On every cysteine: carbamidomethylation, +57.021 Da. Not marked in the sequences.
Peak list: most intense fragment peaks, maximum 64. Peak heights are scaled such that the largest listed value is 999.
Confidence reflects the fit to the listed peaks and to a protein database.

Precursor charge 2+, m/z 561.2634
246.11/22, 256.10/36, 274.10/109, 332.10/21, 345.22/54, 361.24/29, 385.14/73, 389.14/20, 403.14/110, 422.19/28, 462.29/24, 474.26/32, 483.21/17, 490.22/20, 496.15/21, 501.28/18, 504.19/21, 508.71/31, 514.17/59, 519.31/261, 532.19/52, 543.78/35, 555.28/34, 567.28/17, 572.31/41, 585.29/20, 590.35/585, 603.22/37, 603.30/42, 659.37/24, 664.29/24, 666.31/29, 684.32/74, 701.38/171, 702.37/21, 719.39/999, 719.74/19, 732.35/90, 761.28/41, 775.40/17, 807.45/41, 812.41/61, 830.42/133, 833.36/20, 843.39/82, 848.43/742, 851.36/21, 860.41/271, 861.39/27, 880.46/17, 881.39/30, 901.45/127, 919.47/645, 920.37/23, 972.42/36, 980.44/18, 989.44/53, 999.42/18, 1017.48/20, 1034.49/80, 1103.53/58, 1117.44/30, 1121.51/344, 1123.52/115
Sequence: SDAEEAGTTLK
Match confidence: confident, 99%
Competing matches: none
Mods: none
Error: -11.2 ppm
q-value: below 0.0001
Protein match: Peptidase M24 domain-containing protein (PDIGIT_LOCUS8047, A0A9W4XVT3)
Protein positions: 164-174
Species: Periconia digitata
Observed mass: 1120.512 Da
Fragment ions:
  361.24 y3
  462.29 y4
  519.31 y5
  590.35 y6
  719.39 y7
  848.43 y8
  919.47 y9
  1034.49 y10
  274.10 b3
  403.14 b4
  532.19 b5
  603.22 b6
  761.28 b8
  701.38 y7-H2O
  702.37 y7-NH3
  830.42 y8-H2O
  901.45 y9-H2O
  1017.48 y10-NH3
  256.10 b3-H2O
  385.14 b4-H2O
  514.17 b5-H2O
  246.11 a3
  504.19 a5

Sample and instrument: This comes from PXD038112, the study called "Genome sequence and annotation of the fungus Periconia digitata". Taxonomy: Periconia digitata. Recorded for this sample: strain: Y3 (CNCM I-4278); material: mycelium. Protein digestion was performed with trypsin. Acquired on timsTOF Pro.